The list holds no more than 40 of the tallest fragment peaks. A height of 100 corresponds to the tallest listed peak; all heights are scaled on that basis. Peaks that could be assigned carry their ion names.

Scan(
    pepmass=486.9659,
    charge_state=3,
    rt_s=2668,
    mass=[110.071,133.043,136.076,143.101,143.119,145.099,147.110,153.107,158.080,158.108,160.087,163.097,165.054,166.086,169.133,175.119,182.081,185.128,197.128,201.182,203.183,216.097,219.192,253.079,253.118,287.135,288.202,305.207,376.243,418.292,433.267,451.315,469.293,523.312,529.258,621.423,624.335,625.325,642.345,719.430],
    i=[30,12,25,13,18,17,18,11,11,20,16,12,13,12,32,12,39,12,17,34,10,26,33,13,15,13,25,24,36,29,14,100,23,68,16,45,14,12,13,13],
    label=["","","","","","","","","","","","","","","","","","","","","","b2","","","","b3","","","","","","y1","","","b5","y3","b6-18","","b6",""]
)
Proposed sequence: NTALELPVGIK[iTRAQ8plex]
Estimated probability: 0.99
Calculated monoisotopic mass: 1457.8760 Da
Precursor mass error: -0.1 ppm
Matched intensity: 25%
Measured neutral mass: 1457.876 Da

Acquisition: Taxonomy: Penaeus vannamei. Sample conditions: material: hepatopancreas; treatment: white spot syndrome virus infection; time: 12 h post infection. Peptides were generated by digestion with trypsin. Instrument for these spectra: Q Exactive HF.